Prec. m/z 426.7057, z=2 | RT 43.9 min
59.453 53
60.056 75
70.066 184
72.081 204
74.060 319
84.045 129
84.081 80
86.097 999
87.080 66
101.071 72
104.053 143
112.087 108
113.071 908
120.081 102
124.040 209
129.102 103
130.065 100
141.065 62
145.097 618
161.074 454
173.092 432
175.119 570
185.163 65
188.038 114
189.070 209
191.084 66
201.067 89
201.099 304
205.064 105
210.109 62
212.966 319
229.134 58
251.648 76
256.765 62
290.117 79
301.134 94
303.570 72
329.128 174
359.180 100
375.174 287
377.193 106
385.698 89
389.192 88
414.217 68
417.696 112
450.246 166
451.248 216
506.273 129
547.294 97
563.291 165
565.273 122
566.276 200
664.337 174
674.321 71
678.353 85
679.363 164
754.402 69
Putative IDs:
1) GMTGIW[+31.9898]R (confidence 90%)
Monoisotopic mass: 851.3960 Da
Mass error: +1.0 ppm
Intensity explained: 38%
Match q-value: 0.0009
Neutral mass: 851.397 Da
Annotation: 74.060 = imm(T), 86.097 = imm(L/I), 104.053 = imm(M), 112.087 = imm(R-NH3), 161.074 = a2, 175.119 = y1, 189.070 = b2, 290.117 = b3, 329.128 = b4-H2O, 375.174 = y2-H2O, 389.192 = y6-H2O^2, 417.696 = precursor-H2O^2, 506.273 = y3, 563.291 = y4, 664.337 = y5

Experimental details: Taxon: Bos taurus. Sample conditions: strain: German Holstein; material: kidney cortex and medulla; medium: total mixed ration, 15% crude protein. Proteolytic enzyme: trypsin. For these measurements the instrument was Q Exactive HF.